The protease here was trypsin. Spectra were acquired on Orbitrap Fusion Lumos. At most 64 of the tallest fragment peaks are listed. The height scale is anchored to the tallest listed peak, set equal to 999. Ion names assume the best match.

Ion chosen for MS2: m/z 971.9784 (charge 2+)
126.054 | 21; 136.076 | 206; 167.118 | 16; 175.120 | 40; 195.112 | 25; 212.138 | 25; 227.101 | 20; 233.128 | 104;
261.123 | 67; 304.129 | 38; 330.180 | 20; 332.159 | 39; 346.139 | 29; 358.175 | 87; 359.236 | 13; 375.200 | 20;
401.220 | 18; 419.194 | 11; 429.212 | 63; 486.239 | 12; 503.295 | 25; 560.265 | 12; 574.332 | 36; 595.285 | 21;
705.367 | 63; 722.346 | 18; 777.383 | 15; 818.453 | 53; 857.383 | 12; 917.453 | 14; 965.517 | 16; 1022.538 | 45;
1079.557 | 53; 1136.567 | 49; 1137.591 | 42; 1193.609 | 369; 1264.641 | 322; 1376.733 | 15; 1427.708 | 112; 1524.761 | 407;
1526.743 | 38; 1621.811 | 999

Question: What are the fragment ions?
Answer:
Imm-Y	136.076
internal PP-CO	167.118
y(1)	175.120
internal PP	195.112
internal YP-CO	233.128
internal YP	261.123
b(3)-H2O	304.129
internal PYA	332.159
internal YPP	358.175
y(3)	359.236
internal GGFL	375.200
b(4)	419.194
internal PPYA	429.212
y(5)	503.295
y(6)	574.332
y(7)	705.367
y(8)	818.453
y(9)	965.517
y(10)	1022.538
y(11)	1079.557
y(12)	1136.567
y(13)	1193.609
y(14)	1264.641
y(15)	1427.708
y(16)	1524.761
y(17)	1621.811

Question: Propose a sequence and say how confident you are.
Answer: ASYPPYAGGGGFLMAGSLAR
Posterior probability: 99%
Runners-up: none found

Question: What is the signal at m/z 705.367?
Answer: Ion: y(7). m/z: 705.367. Corresponds to the last 7 residues (MAGSLAR), charge 1+.

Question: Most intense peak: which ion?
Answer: m/z 1621.811 is identified as y(17), representing the last 17 residues (PPYAGGGGFLMAGSLAR), charge 1+.